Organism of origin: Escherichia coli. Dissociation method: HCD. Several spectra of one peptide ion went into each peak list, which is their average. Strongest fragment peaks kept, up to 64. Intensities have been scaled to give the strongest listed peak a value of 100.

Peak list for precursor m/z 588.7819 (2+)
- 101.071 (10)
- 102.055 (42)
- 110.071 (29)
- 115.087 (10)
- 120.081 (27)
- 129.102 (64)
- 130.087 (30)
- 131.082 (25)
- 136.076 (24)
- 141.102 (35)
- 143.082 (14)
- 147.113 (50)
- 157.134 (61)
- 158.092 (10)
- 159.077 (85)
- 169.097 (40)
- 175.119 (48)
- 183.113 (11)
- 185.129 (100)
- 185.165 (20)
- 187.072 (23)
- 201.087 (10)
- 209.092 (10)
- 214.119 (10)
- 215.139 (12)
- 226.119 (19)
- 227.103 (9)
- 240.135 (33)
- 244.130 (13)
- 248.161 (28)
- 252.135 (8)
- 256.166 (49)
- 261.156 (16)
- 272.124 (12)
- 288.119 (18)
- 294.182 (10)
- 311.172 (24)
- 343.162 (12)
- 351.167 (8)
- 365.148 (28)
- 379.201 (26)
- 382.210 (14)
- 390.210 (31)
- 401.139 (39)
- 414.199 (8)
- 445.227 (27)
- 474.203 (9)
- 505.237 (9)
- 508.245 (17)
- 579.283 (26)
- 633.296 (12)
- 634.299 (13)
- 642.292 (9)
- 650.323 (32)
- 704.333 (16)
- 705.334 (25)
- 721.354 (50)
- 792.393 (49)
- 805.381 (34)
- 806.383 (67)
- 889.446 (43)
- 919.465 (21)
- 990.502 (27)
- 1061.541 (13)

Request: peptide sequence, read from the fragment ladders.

The uncharged mass of the precursor at m/z 588.7819 (2+) is 1175.549 Da.

y series, reading in from the C-terminus, initial value water plus a proton (19.018):
y1 147.113: +128.095 = K
y2 248.161: +101.048 = T
y3 379.201: +131.040 = M
y4 508.245: +129.044 = E
y5 579.283: +71.038 = A
y6 650.323: +71.040 = A
y7 721.354: +71.031 = A
y8 792.393: +71.039 = A
y9 889.446: +97.053 = P
How far from the last y ion to MH+? 287.11 = possibly T + W (order not shown)

b ions read from the N-terminal end; the starting point is a proton (1.007):
b2 159.077: +158.070 = possibly A + S, or G + T (order not shown)
b3 288.119: +129.042 = E

Reading, N- to C-terminus: {158.070}EPAAAAEMTK (unresolved stretches are given as masses).

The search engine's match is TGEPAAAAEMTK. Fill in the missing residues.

The gap of 158.070 is TG, calculated 158.069.
Peptide mass: 1175.549 Da (calculated).

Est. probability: 99%
Annotated peaks:
- 102.055: imm. E
- 129.102: y1-18
- 130.087: y1-17
- 131.082: a2
- 147.113: y1
- 159.077: b2
- 214.119: internal AAA
- 240.135: internal PAA
- 248.161: y2
- 272.124: internal AAE
- 288.119: b3
- 311.172: internal PAAA
- 343.162: internal AAAE
- 379.201: y3
- 382.210: internal PAAAA
- 445.227: y9(2+)
- 508.245: y4
- 579.283: y5
- 633.296: y6-17
- 650.323: y6
- 704.333: y7-17
- 721.354: y7
- 792.393: y8
- 889.446: y9